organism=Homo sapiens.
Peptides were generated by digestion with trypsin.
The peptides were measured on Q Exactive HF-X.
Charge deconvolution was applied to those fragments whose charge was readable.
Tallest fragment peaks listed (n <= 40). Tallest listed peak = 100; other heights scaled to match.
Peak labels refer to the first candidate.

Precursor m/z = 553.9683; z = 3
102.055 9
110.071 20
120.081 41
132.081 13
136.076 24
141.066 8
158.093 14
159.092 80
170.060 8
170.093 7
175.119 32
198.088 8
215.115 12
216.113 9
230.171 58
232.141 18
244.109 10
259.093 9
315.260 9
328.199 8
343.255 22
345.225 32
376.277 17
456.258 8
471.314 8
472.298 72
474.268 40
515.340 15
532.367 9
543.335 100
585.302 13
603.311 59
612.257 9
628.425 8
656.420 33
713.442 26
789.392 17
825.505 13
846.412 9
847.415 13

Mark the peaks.
102.055 (Imm-E), 158.093 (y1-NH3+), 159.092 (Imm-W), 175.119 (y1+), 215.115 (y2-NH3+), 216.113 (int GW-CO), 230.171 (cleaved tag), 232.141 (y2+), 244.109 (int GW), 259.093 (int EE), 315.260 (a1+), 328.199 (y3-NH3+), 343.255 (b1+), 345.225 (y3+), 456.258 (y4-H2O+), 472.298 (b2+), 474.268 (y4+), 515.340 (a3+), 543.335 (b3+), 585.302 (y5-H2O+), 603.311 (y5+), 628.425 (a4+), 656.420 (b4+), 713.442 (b5+), 789.392 (y6+), 846.412 (y7+)

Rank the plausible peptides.
(+229.16)-LEALGTGWEELGR 0.99

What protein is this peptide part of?
Spectrin beta chain, non-erythrocytic 2 (SPTBN2, O15020), residues 1147 to 1159.

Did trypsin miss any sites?
None.

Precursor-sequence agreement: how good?
The theoretical value, m/z 553.9683, yields a relative error of 0.0 ppm.

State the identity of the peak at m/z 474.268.
The ion observed at m/z 474.268 is y4+. It represents the last 4 residues (ELGR), charge 1+.